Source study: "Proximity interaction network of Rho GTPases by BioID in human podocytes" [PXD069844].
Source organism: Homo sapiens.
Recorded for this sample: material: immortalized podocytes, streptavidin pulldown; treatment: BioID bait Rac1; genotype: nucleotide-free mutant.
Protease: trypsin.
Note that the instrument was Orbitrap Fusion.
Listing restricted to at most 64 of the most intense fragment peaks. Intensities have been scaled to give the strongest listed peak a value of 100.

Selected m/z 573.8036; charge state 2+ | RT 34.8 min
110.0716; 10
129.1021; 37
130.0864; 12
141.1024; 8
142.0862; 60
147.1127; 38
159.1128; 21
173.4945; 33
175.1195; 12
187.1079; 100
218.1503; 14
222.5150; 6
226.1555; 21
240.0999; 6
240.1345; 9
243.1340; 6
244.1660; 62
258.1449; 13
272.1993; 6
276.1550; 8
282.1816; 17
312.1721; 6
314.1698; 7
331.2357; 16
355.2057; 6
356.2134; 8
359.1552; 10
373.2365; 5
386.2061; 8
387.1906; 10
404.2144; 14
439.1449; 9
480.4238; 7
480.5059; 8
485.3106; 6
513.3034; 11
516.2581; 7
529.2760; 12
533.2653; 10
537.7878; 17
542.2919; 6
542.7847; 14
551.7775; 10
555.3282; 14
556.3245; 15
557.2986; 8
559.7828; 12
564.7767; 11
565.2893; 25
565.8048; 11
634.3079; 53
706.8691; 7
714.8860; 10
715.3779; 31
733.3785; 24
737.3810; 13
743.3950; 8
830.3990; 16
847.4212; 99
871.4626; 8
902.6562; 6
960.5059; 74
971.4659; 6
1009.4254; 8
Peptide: K[Carboxymethyl]LNVTEQEK (0.75)
Measured neutral mass: 1145.593 Da
Annotated peaks: [(847.4212, "y7"), (960.5059, "y8"), (634.3079, "y5"), (147.1127, "y1"), (129.1021, "y1-H2O"), (715.3779, "y6-H2O"), (565.2893, "precursor-NH3²⁺"), (733.3785, "y6"), (159.1128, "a1"), (282.1816, "b2-H2O"), (830.3990, "y7-NH3"), (404.2144, "y3"), (258.1449, "y2-H2O"), (130.0864, "y1-NH3"), (513.3034, "b4"), (533.2653, "y4"), (359.1552, "int TEQ"), (387.1906, "y3-NH3"), (743.3950, "b6"), (871.4626, "b7"), (276.1550, "y2"), (386.2061, "y3-H2O"), (485.3106, "a4"), (272.1993, "a2")]